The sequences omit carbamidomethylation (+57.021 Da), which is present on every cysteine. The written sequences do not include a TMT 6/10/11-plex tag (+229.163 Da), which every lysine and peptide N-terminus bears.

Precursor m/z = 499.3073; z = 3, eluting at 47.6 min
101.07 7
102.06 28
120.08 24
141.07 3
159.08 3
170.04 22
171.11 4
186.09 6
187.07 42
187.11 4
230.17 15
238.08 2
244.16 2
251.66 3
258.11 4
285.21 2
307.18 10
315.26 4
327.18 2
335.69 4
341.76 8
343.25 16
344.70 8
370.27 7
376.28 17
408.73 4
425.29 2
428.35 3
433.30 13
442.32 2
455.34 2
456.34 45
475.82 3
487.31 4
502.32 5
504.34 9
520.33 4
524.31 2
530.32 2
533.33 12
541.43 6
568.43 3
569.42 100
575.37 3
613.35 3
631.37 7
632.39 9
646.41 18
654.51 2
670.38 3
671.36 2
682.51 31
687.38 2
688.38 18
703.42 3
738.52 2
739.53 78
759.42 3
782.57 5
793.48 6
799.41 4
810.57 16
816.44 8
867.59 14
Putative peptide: FGVIFAGAQK
Assignment confidence: firm
Modifications: only the fixed ones
Elemental formula: C66[13C]8H116N14[15N]2O16
Theoretical neutral mass: 1494.8964 Da
Error: +2.4 ppm
Matched intensity: 18%
Cleavages seen: 7 of 9
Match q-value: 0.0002
Order not shown by the fragments: F1-V3
What each peak is:
101.07 7 immonium Q
102.06 28 unassigned
120.08 24 immonium F
141.07 3 unassigned
159.08 3 unassigned
170.04 22 unassigned
171.11 4 unassigned
186.09 6 unassigned
187.07 42 unassigned
187.11 4 unassigned
230.17 15 cleaved tag
238.08 2 unassigned
244.16 2 y2-17^2
251.66 3 unassigned
258.11 4 unassigned
285.21 2 unassigned
307.18 10 unassigned
315.26 4 unassigned
327.18 2 unassigned
335.69 4 unassigned
341.76 8 unassigned
343.25 16 unassigned
344.70 8 unassigned
370.27 7 unassigned
376.28 17 y1
408.73 4 unassigned
425.29 2 unassigned
428.35 3 unassigned
433.30 13 unassigned
442.32 2 unassigned
455.34 2 unassigned
456.34 45 unassigned
475.82 3 unassigned
487.31 4 y2-17
502.32 5 unassigned
504.34 9 y2
520.33 4 unassigned
524.31 2 unassigned
530.32 2 unassigned
533.33 12 b3
541.43 6 unassigned
568.43 3 unassigned
569.42 100 unassigned
575.37 3 y3
613.35 3 unassigned
631.37 7 unassigned
632.39 9 y4
646.41 18 b4
654.51 2 unassigned
670.38 3 unassigned
671.36 2 unassigned
682.51 31 unassigned
687.38 2 unassigned
688.38 18 unassigned
703.42 3 y5
738.52 2 unassigned
739.53 78 unassigned
759.42 3 unassigned
782.57 5 unassigned
793.48 6 b5
799.41 4 unassigned
810.57 16 unassigned
816.44 8 unassigned
867.59 14 unassigned

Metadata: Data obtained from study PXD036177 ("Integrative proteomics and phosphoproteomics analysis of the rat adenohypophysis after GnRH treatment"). The sample was prepared from Rattus norvegicus. The sample: material: adenohypophysis; multiplexed conditions: negative control and GnRH (gonadorelin) treated. The proteins were cleaved with trypsin. For these measurements the instrument was Q Exactive HF and fragmentation was done by HCD.